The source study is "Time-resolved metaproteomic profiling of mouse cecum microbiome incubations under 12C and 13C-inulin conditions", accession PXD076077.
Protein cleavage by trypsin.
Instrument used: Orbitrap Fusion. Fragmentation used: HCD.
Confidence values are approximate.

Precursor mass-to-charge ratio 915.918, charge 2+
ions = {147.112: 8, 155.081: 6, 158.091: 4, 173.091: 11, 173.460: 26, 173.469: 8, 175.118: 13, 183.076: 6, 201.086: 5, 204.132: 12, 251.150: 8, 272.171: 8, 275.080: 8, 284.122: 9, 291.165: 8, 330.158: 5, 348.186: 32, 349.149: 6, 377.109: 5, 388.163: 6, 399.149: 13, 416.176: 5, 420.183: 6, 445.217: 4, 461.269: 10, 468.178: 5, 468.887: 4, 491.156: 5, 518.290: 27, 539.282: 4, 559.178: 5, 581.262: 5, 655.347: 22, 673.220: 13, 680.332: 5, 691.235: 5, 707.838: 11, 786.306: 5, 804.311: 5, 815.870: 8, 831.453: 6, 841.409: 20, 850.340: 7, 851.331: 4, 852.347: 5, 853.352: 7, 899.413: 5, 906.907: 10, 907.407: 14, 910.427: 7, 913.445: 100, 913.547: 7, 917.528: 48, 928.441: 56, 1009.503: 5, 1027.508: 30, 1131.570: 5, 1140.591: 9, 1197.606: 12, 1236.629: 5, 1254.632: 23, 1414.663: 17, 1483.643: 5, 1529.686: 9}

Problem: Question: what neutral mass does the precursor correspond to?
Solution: Mass (neutral) 1829.821 Da, computed as (m/z − 1.00728) × 2.

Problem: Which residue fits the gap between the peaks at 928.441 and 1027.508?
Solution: A gap of 99.067 fits valine (V), residue mass 99.068.

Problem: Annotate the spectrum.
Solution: 147.112 y1; 173.091 a2; 183.076 b2-H2O; 201.086 b2; 204.132 y2; 275.080 int. C[+57.0215]GG; 284.122 b3-H2O; 291.165 y3; 348.186 y4; 377.109 int. TDC[+57.0215]; 388.163 int. C[+57.0215]GGL; 399.149 b4-H2O; 461.269 y5; 518.290 y6; 559.178 b5-H2O; 655.347 y7; 673.220 b7-H2O; 691.235 b7; 707.838 y15++; 786.306 b8-H2O; 804.311 b8; 815.870 y17++; 841.409 y9; 906.907 parent-H2O++; 907.407 parent-NH3++; 910.427 y10-H2O; 928.441 y10; 1009.503 y11-H2O; 1027.508 y11; 1140.591 y12; 1197.606 y13; 1236.629 y14-H2O; 1254.632 y14; 1414.663 y15; 1483.643 b15; 1529.686 y16

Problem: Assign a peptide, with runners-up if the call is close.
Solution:
1. EATDC[+57.0215]GGLVSGEHGIGSGK - 0.99

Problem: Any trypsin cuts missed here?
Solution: No, none.